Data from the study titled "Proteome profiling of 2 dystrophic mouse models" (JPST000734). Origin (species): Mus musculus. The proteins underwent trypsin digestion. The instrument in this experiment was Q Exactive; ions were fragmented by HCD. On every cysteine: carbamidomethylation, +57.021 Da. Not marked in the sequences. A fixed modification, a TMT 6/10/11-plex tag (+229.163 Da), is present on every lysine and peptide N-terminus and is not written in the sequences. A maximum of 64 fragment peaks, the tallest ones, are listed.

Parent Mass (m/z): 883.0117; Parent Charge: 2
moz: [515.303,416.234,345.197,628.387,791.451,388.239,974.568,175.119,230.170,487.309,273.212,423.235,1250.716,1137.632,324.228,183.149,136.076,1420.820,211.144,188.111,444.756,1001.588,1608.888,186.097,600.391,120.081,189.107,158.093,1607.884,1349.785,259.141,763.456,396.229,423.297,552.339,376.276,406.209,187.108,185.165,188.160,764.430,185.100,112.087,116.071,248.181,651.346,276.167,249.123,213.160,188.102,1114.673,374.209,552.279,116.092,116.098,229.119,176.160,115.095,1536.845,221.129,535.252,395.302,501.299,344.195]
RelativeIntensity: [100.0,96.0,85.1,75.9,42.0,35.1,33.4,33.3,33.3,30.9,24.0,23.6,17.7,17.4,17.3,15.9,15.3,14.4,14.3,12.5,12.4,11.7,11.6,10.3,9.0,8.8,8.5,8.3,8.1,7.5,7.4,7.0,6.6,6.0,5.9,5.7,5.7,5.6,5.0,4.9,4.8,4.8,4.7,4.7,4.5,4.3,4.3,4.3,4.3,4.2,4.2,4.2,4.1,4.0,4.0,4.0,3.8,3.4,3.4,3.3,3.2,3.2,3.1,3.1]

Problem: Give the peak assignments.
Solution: 175.119 [y1], 276.167 [y2], 423.235 [y3], 552.279 [y4], 651.346 [y5], 764.430 [y6], 974.568 [y8], 1137.632 [y9], 1250.716 [y10], 1349.785 [y11], 1420.820 [y12], 345.197 [b1], 416.234 [b2], 515.303 [b3], 628.387 [b4], 791.451 [b5], 1001.588 [b7], 1114.673 [b8], 158.093 [y1-NH3], 259.141 [y2-NH3], 406.209 [y3-NH3], 535.252 [y4-NH3], 374.209 [y6-NH3++], 388.239 [a2], 487.309 [a3], 600.391 [a4], 763.456 [a5], 183.149 [PI-CO internal], 185.165 [VI-CO internal], 211.144 [PI internal], 213.160 [VI internal], 221.129 [FT-CO internal], 229.119 [VE internal], 249.123 [FT internal], 324.228 [PIL internal], 423.297 [PILV internal], 552.339 [PILVE internal], 112.087 [R-NH3 immonium], 120.081 [F immonium], 136.076 [Y immonium], 230.170 [cleaved tag]

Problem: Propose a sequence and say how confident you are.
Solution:
1. DAVIYPILVEFTR [confident]